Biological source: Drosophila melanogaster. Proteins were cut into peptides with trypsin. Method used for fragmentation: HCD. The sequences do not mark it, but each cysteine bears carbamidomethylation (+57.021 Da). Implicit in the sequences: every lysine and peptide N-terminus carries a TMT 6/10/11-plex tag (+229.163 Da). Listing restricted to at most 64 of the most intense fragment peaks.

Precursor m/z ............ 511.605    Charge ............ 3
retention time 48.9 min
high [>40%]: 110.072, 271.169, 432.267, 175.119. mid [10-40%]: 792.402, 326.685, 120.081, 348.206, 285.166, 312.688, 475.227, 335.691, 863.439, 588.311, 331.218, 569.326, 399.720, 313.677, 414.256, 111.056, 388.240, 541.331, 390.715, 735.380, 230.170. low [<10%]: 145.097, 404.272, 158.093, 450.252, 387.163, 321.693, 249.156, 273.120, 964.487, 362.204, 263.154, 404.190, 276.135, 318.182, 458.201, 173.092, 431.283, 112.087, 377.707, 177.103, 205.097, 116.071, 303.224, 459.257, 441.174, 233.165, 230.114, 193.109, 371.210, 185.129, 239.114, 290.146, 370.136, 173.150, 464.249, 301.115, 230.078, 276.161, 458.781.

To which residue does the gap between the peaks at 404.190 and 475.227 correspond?
Observed 71.037, residue mass 71.037, matched to alanine (A).

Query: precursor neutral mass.
The calculation (m/z − 1.00728) × 3 returns 1531.793 Da.

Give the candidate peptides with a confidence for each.
  TTHTAGFLANDR | very high, 99%

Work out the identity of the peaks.
m/z 110.072: immonium H
m/z 112.087: immonium R-NH3
m/z 120.081: immonium F
m/z 145.097: int. TA-CO
m/z 158.093: y1-NH3
m/z 173.092: int. TA
m/z 175.119: y1
m/z 177.103: int. GF-CO
m/z 185.129: int. LA
m/z 205.097: int. GF
m/z 230.078: int. ND
m/z 230.114: int. TAG
m/z 230.170: intact tag
m/z 239.114: int. TH
m/z 273.120: y2-NH3
m/z 276.135: int. AGF
m/z 276.161: b3-H2O^2+
m/z 285.166: b3^2+
m/z 290.146: y2
m/z 301.115: int. AND
m/z 303.224: a1
m/z 318.182: int. GFL
m/z 326.685: b4-H2O^2+
m/z 331.218: b1
m/z 335.691: b4^2+
m/z 362.204: b5-H2O^2+
m/z 371.210: b5^2+
m/z 387.163: y3-NH3
m/z 390.715: b6-H2O^2+
m/z 399.720: b6^2+
m/z 404.190: y3
m/z 404.272: a2
m/z 414.256: b2-H2O
m/z 432.267: b2
m/z 458.201: y4-NH3
m/z 464.249: b7-H2O^2+
m/z 475.227: y4
m/z 541.331: a3
m/z 569.326: b3
m/z 588.311: y5
m/z 735.380: y6
m/z 792.402: y7
m/z 863.439: y8
m/z 964.487: y9

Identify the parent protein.
Moesin/ezrin/radixin homolog 1 (Moe, P46150), residues 141 to 152; it is shared, with other genes numbering 1.

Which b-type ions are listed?
b1, b2, b3, b4, b5 and b6.

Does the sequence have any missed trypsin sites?
None present.